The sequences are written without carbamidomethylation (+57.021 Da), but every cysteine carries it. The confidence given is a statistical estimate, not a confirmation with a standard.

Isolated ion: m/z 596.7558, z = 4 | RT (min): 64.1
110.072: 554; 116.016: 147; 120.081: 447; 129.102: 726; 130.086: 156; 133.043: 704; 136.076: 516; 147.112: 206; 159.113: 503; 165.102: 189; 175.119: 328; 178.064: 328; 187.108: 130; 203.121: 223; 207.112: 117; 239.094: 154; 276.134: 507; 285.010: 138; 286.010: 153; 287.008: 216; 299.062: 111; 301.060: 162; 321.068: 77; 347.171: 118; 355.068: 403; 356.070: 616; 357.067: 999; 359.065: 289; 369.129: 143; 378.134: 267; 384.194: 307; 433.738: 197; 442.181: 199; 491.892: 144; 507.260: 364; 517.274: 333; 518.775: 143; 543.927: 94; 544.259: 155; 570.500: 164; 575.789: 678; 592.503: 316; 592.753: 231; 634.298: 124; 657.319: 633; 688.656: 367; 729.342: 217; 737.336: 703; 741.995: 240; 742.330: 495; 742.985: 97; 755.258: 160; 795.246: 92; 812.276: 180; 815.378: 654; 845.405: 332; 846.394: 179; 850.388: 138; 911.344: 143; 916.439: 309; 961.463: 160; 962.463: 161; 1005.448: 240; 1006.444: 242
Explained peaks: y1 = 175.119, y4 = 517.274, y6 = 729.342, y8++ = 507.260, y9++ = 575.789, y9+++ = 384.194, y10++ = 657.319, y11++ = 737.336, y11+++ = 491.892, y13++ = 815.378, y13+++ = 543.927, y15+++ = 634.298, y16+++ = 688.656, y17+++ = 741.995, b2 = 321.068, b5 = 755.258, b5++ = 378.134, b6 = 812.276, b7 = 911.344, b5-H2O++ = 369.129, b6-NH3 = 795.246, a1 = 133.043, prec-NH3++++ = 592.503, imm(H) = 110.072, imm(Y) = 136.076, y13+++ isotope = 544.259, prec-NH3++++ isotope = 592.753, y17+++ isotope = 742.330
Best candidate: CCYRN(+0.98)GVCYHQRPDENVR
Match confidence: 0.99
Modified residues: deamidation on N5
Chemical formula: C96H146N34O32S3
Share of listed intensity explained: 49%
Species: Homo sapiens
Neutral mass: 2382.994 Da
Order taken from the database: R4-N5, Q11-R12, P13-D14, E15-V17

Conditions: The sample originates from Homo sapiens. The sample: material: ejaculated spermatozoa. Digestion of the proteins employed trypsin. Fragmented by HCD.